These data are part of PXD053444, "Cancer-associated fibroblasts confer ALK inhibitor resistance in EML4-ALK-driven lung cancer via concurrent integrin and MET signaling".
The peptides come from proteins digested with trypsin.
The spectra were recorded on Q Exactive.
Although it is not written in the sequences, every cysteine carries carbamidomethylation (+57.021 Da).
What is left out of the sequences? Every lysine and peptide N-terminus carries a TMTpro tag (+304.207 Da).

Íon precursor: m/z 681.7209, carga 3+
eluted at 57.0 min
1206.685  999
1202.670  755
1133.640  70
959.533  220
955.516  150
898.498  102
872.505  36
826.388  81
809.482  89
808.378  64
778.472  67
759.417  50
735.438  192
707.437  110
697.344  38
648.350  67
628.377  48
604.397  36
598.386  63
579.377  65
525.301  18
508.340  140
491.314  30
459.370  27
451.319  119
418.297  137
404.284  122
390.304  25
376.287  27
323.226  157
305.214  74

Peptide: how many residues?
The peptide has 16 residues.

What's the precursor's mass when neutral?
Evaluating 3 × (m/z − 1.00728) gives 2042.141 Da.

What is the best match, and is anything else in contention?
LPYGYGPGGVAGAAGK
Match probability: 99%

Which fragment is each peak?
cleaved tag: 305.214
a1: 390.304
b1: 418.297
y1: 451.319
y2-NH3: 491.314
y2: 508.340
y3: 579.377
y5: 707.437
b4: 735.438
y6: 778.472
b5: 898.498
b6: 955.516